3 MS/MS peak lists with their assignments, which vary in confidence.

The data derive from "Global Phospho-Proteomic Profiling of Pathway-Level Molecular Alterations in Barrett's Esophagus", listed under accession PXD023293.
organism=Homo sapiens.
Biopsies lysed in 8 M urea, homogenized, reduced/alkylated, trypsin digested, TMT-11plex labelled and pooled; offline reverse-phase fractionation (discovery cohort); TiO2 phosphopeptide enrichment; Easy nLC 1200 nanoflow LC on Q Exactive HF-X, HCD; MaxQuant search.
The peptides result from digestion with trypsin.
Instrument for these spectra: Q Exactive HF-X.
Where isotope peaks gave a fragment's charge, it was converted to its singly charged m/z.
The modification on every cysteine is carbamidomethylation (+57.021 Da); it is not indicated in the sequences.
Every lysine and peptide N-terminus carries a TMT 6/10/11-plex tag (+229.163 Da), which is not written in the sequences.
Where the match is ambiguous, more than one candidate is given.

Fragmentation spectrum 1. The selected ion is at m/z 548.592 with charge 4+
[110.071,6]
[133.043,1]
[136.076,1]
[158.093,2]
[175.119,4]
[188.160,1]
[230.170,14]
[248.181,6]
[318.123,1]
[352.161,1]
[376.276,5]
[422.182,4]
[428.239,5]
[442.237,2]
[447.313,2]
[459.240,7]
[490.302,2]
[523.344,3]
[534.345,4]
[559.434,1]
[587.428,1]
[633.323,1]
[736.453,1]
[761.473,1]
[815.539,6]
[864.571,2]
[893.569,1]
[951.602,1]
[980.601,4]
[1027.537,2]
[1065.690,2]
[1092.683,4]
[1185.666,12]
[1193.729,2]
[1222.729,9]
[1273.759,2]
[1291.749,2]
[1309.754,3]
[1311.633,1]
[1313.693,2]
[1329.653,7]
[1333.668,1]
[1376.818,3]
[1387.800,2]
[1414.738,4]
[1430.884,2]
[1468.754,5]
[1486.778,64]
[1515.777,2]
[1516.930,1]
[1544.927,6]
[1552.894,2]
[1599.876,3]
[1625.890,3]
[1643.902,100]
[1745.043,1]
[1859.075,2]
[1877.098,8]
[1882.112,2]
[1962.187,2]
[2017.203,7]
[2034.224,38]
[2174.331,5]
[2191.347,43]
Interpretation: KLDEKENLSAK - 90%
Peaks accounted for:
- 230.17: intact tag
- 376.28: y1
- 447.31: y2
- 534.35: y3
- 559.43: a1
- 587.43: b1
- 761.47: y5
- 815.54: b3
- 1376.82: y8
- 1430.88: b6
- 1516.93: a7
- 1544.93: b7
- 1745.04: b9
- 2191.35: precursor

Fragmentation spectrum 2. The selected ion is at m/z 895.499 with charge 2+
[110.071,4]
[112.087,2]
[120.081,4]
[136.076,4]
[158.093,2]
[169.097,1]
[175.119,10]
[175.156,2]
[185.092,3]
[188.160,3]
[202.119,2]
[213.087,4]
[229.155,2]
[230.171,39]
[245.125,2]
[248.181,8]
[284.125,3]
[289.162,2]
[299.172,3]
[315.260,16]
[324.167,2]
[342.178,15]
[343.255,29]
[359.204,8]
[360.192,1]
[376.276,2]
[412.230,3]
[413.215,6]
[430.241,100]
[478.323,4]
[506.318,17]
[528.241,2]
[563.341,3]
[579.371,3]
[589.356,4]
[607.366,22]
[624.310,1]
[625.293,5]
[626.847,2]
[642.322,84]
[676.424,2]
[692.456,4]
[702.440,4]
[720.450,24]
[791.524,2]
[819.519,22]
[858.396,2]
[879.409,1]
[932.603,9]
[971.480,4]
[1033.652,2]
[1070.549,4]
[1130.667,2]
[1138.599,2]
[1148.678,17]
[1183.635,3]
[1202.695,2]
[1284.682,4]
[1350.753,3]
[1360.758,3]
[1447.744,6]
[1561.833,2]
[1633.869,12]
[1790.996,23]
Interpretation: LYTLVLTDPDAPSR - 99%
Peaks accounted for:
- 112.09: imm. R-NH3
- 136.08: imm. Y
- 158.09: y1-NH3
- 169.10: int. AP
- 175.12: y1
- 185.09: int. PS
- 213.09: int. DP
- 230.17: intact tag
- 245.13: y2-NH3
- 284.13: int. PDA
- 315.26: a1
- 342.18: y3-NH3
- 343.26: b1
- 359.20: y3
- 412.23: y4-H2O
- 413.22: y4-NH3
- 430.24: y4
- 478.32: a2
- 506.32: b2
- 528.24: y5-NH3
- 579.37: a3
- 589.36: b3-H2O
- 607.37: b3
- 624.31: y6-H2O
- 625.29: y6-NH3
- 642.32: y6
- 692.46: a4
- 702.44: b4-H2O
- 720.45: b4
- 791.52: a5
- 819.52: b5
- 858.40: y8
- 932.60: b6
- 971.48: y9
- 1033.65: b7
- 1070.55: y10
- 1130.67: b8-H2O
- 1148.68: b8
- 1183.64: y11
- 1284.68: y12
- 1360.76: b10
- 1447.74: y13

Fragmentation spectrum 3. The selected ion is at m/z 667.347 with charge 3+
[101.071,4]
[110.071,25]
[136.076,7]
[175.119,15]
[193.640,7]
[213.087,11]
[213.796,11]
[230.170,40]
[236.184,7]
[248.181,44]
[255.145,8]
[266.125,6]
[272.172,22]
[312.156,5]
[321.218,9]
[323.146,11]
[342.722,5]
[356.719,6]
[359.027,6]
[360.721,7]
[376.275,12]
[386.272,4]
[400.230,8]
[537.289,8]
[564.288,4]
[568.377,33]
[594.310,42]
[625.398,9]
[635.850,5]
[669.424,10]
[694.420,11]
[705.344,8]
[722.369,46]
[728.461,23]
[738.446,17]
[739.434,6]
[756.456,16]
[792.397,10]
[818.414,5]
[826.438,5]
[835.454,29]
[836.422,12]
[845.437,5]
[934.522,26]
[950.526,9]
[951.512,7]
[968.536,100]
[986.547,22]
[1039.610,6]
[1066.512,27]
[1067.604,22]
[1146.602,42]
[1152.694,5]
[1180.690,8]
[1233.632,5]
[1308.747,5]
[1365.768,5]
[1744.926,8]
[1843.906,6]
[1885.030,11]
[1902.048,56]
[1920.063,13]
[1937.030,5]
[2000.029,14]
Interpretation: unassigned